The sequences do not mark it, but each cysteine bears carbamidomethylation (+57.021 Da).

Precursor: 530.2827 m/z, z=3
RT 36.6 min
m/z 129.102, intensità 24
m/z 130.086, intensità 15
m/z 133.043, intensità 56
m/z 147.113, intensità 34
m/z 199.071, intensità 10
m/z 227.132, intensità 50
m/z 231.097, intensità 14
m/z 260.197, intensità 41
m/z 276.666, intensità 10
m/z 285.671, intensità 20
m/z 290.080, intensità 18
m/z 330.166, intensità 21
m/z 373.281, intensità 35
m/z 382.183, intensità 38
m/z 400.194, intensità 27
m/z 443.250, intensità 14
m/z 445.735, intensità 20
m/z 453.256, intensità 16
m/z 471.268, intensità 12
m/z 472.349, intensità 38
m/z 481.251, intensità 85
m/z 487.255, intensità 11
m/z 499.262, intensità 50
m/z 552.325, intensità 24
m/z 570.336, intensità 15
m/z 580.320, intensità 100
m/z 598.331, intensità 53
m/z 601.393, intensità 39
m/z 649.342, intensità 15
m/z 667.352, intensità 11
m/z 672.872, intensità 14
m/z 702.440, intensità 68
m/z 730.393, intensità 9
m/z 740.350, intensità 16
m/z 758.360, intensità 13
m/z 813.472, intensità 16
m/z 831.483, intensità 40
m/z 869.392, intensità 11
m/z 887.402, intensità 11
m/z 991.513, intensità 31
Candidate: ENRVVCETEVLLK - confident
Formula: C67H117N19O23S
Explained intensity: 83%
Precursor neutral mass: 1587.826 Da
Stretches of unproven order: N2-R3
Explained peaks: y1-H2O 129.102, y1-NH3 130.086, immonium C(cam) 133.043, y1 147.113, internal ET 231.097, y2 260.197, internal CE 290.080, internal TEV 330.166, y3 373.281, b3-H2O 382.183, b3 400.194, internal TEVL 443.250, a4 471.268, y4 472.349, b4-H2O 481.251, y8-H2O++ 487.255, b4 499.262, a5 570.336, b5-H2O 580.320, b5 598.331, y5 601.393, y6 702.440, y12++ 730.393, b6-H2O 740.350, b6 758.360, y7-H2O 813.472, y7 831.483, b7-H2O 869.392, b7 887.402, y8 991.513

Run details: Sample conditions: run type: standard. Ion dissociation was performed by HCD. The peptides are synthetic standards.